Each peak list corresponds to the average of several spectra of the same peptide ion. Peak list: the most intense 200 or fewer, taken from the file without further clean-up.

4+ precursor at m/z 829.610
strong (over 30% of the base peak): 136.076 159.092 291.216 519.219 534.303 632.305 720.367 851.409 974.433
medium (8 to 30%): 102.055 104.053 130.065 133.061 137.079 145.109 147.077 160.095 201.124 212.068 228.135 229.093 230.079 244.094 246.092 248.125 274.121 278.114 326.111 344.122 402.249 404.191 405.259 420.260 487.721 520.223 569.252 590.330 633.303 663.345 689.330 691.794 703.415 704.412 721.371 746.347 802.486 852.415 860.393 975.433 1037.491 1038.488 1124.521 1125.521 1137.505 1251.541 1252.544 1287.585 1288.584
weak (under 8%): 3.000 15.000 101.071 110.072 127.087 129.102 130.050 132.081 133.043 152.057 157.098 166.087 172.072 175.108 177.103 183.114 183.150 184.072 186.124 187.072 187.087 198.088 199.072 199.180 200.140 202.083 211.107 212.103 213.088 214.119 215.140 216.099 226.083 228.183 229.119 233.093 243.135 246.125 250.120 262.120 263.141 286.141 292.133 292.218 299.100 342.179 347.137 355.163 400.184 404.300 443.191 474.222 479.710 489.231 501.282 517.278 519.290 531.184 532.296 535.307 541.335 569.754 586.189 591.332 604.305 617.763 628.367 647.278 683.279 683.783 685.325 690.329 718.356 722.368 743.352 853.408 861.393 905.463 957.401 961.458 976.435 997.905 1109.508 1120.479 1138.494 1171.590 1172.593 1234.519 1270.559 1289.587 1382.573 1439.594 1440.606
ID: (+144.10)-SGDDLGGNNYNMGFNDNVYSWMGENEK(+144.10)
Estimated probability: 0.99
Mods: an iTRAQ 4-plex tag on the N-terminus and an iTRAQ 4-plex tag on K27; Theoretical neutral mass: 3314.4124 Da; Share of listed intensity explained: 75%; Stretches of unproven order: S1-D3, F14-V18
Annotation: y5 720.367 | Imm-Y 136.076 | Imm-W 159.092 | y1 291.216 | y6 851.409 | b4 519.219 | b9 974.433 | y3 534.303 | b5 632.305 | y5+i 721.371 | b8 860.393 | y8 1124.521 | int ND 230.079 | b6 689.330 | b3 404.191 | b9+i 975.433 | y2 420.260 | b7 746.347 | y7 1037.491 | y9 1287.585 | y6+i 852.415 | b4+i 520.223 | y4 663.345 | int NN 229.093 | Imm-M 104.053 | int NDN 344.122 | b11 1251.541 | b10 1137.505 | Imm-E 102.055 | int SW 274.121 | y9+i 1288.584 | y2-H2O 402.249 | int DL-CO 201.124 | y8+i 1125.521 | Imm-Y+i 137.079 | y7+i 1038.488 | int LGG 228.135 | int NY 278.114 | int EN 244.094 | tag ion 145.109 | int NM 246.092 | b5+i 633.303 | b11+i 1252.544 | Imm-W+i 160.095 | int ND-CO 202.083 | int DL 229.119 | b11-NH3 1234.519 | y1+i 292.218 | b9-NH3 957.401 | y6+2i 853.408 | int SW-CO 246.125 | b10+i 1138.494 | int DLG 286.141 | int NDNV 443.191 | int EN-H2O 226.083 | a10 1109.508 | b12 1382.573 | y9-NH3 1270.559 | int NY-CO 250.120 | b8+i 861.393 | int FN 262.120 | int NV 214.119 | y9+2i 1289.587 | int VY 263.141 | a7 718.356 | y5+2i 722.368 | y3+i 535.307 | y3-NH3 517.278 | int GE 187.072 | b13+i 1440.606 | b9+2i 976.435 | int GN 172.072 | int NV-CO 186.124 | int LGGN 342.179 | a5 604.305 | b13 1439.594 | int EN-CO 216.099 | b6+i 690.329 | b10-NH3 1120.479

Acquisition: Organism: Plasmodium falciparum. The fragments were produced by HCD.